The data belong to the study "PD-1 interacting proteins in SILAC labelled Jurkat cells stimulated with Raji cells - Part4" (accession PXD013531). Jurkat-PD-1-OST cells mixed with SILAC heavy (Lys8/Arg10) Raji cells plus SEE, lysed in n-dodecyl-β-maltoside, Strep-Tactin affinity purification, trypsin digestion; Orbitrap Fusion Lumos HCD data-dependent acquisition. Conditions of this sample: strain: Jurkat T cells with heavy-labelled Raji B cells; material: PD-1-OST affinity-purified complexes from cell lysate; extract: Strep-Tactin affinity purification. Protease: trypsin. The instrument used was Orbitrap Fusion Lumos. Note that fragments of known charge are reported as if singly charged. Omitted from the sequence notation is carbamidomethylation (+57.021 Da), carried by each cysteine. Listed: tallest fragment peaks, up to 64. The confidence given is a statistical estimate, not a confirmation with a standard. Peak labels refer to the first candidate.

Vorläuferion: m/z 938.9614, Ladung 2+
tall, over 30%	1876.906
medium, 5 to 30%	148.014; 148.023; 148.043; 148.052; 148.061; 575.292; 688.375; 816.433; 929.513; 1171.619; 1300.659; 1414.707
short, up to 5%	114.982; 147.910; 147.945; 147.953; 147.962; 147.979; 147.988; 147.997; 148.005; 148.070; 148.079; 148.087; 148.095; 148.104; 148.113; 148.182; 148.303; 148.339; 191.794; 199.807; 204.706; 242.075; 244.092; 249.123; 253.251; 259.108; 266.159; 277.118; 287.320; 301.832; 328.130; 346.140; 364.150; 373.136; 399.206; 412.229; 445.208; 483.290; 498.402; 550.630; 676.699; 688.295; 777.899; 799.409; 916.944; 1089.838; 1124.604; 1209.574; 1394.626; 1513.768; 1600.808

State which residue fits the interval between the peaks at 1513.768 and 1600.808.
The gap is 87.040, which matches serine (S), residue mass 87.032.

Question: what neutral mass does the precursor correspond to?
1875.908 Da, calculated as (m/z − 1.00728) × 2.

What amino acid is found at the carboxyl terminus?
Residue: lysine (K).

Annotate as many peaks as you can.
| m/z | ion |
|---|---|
| 412.229 | y3 +QEK[Label:13C(6)15N(2)] |
| 575.292 | y4 +Y |
| 688.375 | y5 +L |
| 816.433 | y6 +Q |
| 929.513 | y7 +L |
| 1171.619 | y9 +NQ |
| 1300.659 | y10 +E |
| 1414.707 | y11 +N |
| 1513.768 | y12 +V |
| 1600.808 | y13 +S |
| 277.118 | b2 +EF |
| 364.150 | b3 +S |
| 266.159 | y2-H2O |
| 799.409 | y6-NH3 |
| 259.108 | b2-H2O |
| 346.140 | b3-H2O |
| 445.208 | b4-H2O |
| 688.295 | b6-H2O |
| 249.123 | a2 |
| 1876.906 | precursor |
| 483.290 | internal QLQL |

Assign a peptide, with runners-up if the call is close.
EFSVNENQLQLYQEK[Label:13C(6)15N(2)]
Est. probability: 99%

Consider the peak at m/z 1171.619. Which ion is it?
The peak at m/z 1171.619 is assigned to y9, which represents the last 9 residues (NQLQLYQEK), charge 1+.

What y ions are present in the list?
y3, y4, y5, y6, y7, y9, y10, y11, y12 and y13.

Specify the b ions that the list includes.
b2 and b3.